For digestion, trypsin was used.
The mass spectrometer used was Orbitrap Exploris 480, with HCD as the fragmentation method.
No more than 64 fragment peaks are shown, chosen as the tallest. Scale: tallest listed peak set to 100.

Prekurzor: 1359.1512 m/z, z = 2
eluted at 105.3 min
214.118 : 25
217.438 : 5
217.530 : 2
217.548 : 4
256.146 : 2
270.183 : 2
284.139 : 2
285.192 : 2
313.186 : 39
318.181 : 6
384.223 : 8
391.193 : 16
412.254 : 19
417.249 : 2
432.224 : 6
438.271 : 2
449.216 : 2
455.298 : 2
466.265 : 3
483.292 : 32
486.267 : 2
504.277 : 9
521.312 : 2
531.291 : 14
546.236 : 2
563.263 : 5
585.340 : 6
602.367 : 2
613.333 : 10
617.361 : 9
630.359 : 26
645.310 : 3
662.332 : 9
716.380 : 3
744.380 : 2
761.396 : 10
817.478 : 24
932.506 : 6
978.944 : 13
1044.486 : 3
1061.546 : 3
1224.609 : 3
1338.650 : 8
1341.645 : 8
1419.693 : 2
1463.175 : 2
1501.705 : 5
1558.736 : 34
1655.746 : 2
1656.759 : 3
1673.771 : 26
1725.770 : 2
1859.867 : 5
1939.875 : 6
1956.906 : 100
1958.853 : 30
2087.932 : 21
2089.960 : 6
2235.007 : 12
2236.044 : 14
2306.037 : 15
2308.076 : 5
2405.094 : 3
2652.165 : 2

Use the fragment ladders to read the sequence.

The uncharged mass of the precursor at m/z 1359.1512 (2+) is 2716.288 Da.

y ions: C-terminus first, starting mass water plus a proton (19.018):
y(n) 391.193: +372.175 = tentatively W + W
y(n) 504.277: +113.084 = L/I
y(n) 617.361: +113.084 = L/I
y(n) 817.478: +200.117 = a gap that may be L/I + S, or T + V (this step gives no order)
y(n) 932.506: +115.028 = D
y(n) 1061.546: +129.040 = E
y(n) 1224.609: +163.063 = Y
y(n) 1338.650: +114.041 = N
y(n) 1501.705: +163.055 = Y
y(n) 1558.736: +57.031 = G
y(n) 1673.771: +115.035 = tentatively D
y(n) 1956.906: +283.135 = a gap that may be P + W (this step gives no order)
y(n) 2087.932: +131.026 = M
y(n) 2235.007: +147.075 = F
y(n) 2306.037: +71.030 = A
y(n) 2405.094: +99.057 = V
Step from the last y ion to MH+: 312.20 = tentatively R + R

b series, read from the N-terminus, starting from a proton (1.007):
b2 214.118: +213.111 = a gap that may be G + R, or N + V (this step gives no order)
b3 313.186: +99.068 = V
b4 412.254: +99.068 = V
b5 483.292: +71.038 = A
b6 630.359: +147.067 = F
b7 761.396: +131.037 = M
b(n) 1656.759: +895.363 = unidentified residues

Reading, N- to C-terminus: (213.111 Da)VVAFM(283.135 Da)(115.035 Da)GYNYED(200.117 Da)LL(372.175 Da) (unresolved stretches are given as masses). Read L as L or I.

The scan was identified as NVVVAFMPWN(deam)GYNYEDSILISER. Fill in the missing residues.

213.111: NV, 213.111 by calculation
283.135: PW, 283.132 by calculation
115.035: N(deam), 115.027 by calculation
200.117: SI, 200.116 by calculation
372.175: SER, 372.176 by calculation
Its calculated mass is 2716.284 Da, and the precursor gives 2716.288.

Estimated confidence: 99%
Peak labels:
| m/z | ion |
|---|---|
| 214.118 | b2 |
| 256.146 | int(PW-CO) |
| 270.183 | int(VVA) |
| 284.139 | int(PW) |
| 285.192 | a3 |
| 313.186 | b3 |
| 318.181 | int(VAF) |
| 391.193 | y3 |
| 412.254 | b4 |
| 417.249 | int(VVAF) |
| 455.298 | a5 |
| 466.265 | b5-NH3 |
| 483.292 | b5 |
| 486.267 | y4-H2O |
| 504.277 | y4 |
| 602.367 | a6 |
| 613.333 | b6-NH3 |
| 617.361 | y5 |
| 630.359 | b6 |
| 744.380 | b7-NH3 |
| 761.396 | b7 |
| 817.478 | y7 |
| 932.506 | y8 |
| 978.944 | y16^2 |
| 1061.546 | y9 |
| 1224.609 | y10 |
| 1338.650 | y11 |
| 1501.705 | y12 |
| 1558.736 | y13 |
| 1655.746 | y14-H2O |
| 1656.759 | b14 |
| 1673.771 | y14 |
| 1939.875 | y16-NH3 |
| 1956.906 | y16 |
| 2087.932 | y17 |
| 2235.007 | y18 |
| 2306.037 | y19 |
| 2405.094 | y20 |